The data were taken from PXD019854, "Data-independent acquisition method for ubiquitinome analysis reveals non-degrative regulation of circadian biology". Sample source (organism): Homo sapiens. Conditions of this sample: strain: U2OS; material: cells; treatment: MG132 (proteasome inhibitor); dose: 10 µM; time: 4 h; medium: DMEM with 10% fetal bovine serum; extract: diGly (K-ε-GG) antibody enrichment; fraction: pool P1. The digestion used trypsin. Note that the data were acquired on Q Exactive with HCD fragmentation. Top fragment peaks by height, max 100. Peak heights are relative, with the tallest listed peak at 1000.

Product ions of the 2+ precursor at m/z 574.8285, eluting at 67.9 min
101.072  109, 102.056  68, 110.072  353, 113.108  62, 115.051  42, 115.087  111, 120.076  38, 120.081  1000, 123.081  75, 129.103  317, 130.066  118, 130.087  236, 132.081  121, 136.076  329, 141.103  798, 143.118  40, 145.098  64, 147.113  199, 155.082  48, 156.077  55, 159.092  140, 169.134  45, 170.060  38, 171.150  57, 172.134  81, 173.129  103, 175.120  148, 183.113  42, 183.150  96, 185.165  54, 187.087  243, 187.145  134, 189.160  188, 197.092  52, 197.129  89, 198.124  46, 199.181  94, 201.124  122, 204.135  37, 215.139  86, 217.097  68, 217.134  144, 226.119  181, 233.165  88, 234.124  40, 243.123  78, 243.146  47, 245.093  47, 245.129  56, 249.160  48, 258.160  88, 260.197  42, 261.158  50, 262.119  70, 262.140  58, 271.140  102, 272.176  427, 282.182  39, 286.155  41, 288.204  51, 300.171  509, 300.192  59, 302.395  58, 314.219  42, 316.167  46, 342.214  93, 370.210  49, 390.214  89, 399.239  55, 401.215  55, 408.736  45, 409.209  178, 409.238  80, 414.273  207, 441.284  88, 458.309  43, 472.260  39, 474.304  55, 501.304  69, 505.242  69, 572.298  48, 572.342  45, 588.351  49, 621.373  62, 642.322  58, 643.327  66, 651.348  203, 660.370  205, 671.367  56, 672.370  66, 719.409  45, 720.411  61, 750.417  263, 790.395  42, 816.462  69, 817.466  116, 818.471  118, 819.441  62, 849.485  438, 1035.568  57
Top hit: LWVVK[GG]FDK (0.99)
Theoretical neutral mass: 1147.6390 Da; Share of listed intensity explained: 36%; From protein: Stalled ribosome sensor GCN1 (GCN1, Q92616); Observed mass: 1147.642 Da; Order not shown by the fragments: none
Marked peaks: 147.113 y(1) | 262.140 y(2) | 409.209 y(3) | 651.348 y(4) | 750.417 y(5) | 849.485 y(6) | 1035.568 y(7) | 300.171 b(2) | 399.239 b(3) | 129.103 y(1)-H2O | 130.087 y(1)-NH3 | 272.176 a(2) | 441.284 internal VVK[GG] | 505.242 internal K[GG]FD | 588.351 internal VVK[GG]F | 120.081 F immonium | 159.092 W immonium